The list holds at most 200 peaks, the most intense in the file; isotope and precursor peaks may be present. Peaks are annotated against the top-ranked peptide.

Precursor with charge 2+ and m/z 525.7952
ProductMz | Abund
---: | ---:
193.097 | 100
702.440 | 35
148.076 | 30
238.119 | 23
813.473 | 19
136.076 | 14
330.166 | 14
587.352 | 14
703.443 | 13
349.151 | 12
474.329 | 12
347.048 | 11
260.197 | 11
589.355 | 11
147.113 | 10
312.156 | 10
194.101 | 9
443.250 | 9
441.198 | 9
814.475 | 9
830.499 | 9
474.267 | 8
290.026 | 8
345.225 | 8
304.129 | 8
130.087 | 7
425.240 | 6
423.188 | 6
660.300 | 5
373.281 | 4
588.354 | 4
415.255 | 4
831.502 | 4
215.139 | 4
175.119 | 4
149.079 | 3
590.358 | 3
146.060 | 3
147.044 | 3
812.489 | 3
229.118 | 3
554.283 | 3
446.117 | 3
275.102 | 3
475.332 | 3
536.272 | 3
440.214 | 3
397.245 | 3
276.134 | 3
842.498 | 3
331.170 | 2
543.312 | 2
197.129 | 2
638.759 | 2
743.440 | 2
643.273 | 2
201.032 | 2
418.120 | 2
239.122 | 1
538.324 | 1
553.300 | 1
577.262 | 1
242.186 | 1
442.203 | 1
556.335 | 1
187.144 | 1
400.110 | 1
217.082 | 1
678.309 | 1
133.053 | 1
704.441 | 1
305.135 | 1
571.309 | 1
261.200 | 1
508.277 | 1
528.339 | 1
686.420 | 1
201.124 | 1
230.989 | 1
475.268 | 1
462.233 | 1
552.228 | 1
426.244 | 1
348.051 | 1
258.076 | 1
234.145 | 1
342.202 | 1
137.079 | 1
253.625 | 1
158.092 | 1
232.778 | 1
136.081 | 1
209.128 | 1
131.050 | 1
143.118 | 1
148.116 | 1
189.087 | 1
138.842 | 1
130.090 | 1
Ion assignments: 147.113 -> y1, 260.197 -> y2, 373.281 -> y3, 474.329 -> y4, 589.355 -> y5, 702.440 -> y6, 830.499 -> y7, 349.151 -> b2, 462.233 -> b3, 577.262 -> b4, 678.309 -> b5, 130.087 -> y1-NH3, 242.186 -> y2-H2O, 812.489 -> y7-H2O, 813.473 -> y7-NH3, 660.300 -> b5-H2O, 193.097 -> a1, 187.144 -> internal TL-CO, 189.087 -> internal DT-CO, 197.129 -> internal TL-H2O, 201.124 -> internal LD-CO, 215.139 -> internal TL, 217.082 -> internal DT, 229.118 -> internal LD, 312.156 -> internal LDT-H2O, 330.166 -> internal LDT, 443.250 -> internal LDTL, 136.076 -> Y immonium, 137.079 -> Y immonium 13C, 148.116 -> y1 13C, 194.101 -> a1 13C, 261.200 -> y2 13C, 331.170 -> internal LDT 13C, 475.332 -> y4 13C, 590.358 -> y5 13C, 703.443 -> y6 13C, 704.441 -> y6 13C2, 814.475 -> y7-NH3 13C, 831.502 -> y7 13C
Peptide candidates:
1) (cam)-YQLDTLLK (90%)
Mods: carbamidomethylation on the N-terminus
Molecular formula: C48H79N11O15
Error: +0.1 ppm
Bonds covered: 7 of 7
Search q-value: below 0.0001
Source protein: Nebulin (Neb, A0A571BF58)
Position in protein: 650-657
Species: Mus musculus
Neutral mass: 1049.576 Da

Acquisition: Taxonomy: Mus musculus. The sample: material: soleus muscle fiber sarcoplasm, laser-microdissected; extract: tryptic digest. The protease used was trypsin. Instrument used: Q Exactive.